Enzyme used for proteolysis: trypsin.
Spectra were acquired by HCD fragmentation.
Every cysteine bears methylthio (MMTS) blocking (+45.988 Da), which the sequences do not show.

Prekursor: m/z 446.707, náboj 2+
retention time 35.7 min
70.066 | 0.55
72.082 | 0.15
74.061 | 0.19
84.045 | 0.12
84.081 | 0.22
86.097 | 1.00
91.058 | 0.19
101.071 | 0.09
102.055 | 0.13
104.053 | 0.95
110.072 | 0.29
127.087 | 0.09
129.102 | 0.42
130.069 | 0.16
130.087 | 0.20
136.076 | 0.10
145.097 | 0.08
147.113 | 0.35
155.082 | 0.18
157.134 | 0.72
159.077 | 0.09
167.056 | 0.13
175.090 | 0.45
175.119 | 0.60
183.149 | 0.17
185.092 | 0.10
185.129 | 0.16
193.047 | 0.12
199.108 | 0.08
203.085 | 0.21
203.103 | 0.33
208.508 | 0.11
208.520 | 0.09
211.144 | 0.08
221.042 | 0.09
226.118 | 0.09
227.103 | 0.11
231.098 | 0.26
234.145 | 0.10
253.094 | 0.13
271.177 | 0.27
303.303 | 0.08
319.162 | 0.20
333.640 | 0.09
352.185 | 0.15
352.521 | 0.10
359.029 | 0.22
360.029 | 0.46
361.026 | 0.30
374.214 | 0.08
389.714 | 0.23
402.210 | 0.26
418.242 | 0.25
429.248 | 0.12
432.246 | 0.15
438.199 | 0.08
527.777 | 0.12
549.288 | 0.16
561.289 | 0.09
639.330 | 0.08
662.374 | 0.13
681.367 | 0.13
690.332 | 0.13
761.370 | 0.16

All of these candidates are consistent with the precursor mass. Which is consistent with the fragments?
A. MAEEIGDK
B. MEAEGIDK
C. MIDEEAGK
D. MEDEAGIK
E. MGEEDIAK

MAEEIGDK (A). The matched b and y ions number 7 for A, 4 for B, 2 for C, 2 for D and 2 for E.

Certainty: 0.99
Assigned peaks: [(86.097, "Imm-L/I"), (104.053, "Imm-M"), (175.090, "a2+"), (129.102, "y1-H2O+"), (147.113, "y1+"), (84.081, "Imm-K-NH3"), (203.085, "b2+"), (130.087, "y1-NH3+"), (319.162, "y3+"), (761.370, "y7+"), (432.246, "y4+"), (690.332, "y6+"), (102.055, "Imm-E"), (84.045, "Imm-E-H2O"), (561.289, "y5+"), (438.199, "prec-NH3++")]